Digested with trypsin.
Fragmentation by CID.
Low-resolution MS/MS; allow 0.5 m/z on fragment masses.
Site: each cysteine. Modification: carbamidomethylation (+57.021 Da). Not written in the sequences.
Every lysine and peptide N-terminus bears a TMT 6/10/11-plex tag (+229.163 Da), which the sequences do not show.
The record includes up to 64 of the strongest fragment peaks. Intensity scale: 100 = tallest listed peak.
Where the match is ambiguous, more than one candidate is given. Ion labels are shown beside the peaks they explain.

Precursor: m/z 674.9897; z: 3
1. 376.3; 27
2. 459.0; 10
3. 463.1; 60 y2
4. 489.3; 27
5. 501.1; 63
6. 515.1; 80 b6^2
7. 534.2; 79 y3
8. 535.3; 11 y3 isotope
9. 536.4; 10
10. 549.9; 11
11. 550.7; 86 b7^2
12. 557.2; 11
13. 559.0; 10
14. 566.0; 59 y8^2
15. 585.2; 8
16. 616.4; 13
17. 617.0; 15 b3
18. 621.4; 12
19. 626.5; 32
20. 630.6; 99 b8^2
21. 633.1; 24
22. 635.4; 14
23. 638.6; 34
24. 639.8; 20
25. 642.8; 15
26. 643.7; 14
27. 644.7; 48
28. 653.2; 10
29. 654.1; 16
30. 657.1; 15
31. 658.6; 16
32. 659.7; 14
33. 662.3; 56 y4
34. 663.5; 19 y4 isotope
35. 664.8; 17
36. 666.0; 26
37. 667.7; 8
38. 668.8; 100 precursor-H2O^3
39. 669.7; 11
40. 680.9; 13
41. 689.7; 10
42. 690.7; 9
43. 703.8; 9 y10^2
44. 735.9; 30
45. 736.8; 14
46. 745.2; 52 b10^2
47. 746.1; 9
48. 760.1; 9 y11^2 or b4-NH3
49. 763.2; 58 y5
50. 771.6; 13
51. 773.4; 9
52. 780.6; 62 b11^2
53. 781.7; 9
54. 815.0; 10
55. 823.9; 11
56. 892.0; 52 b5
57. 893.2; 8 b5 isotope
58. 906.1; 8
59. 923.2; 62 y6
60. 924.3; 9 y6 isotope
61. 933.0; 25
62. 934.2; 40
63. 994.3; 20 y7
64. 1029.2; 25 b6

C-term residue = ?
Lysine [K].

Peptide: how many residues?
13 residues long.

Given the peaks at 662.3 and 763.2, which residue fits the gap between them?
The step is 100.9; threonine (T) has residue mass 101.0 and matches it.

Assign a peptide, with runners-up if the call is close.
CNLCDHACTQASK (99%)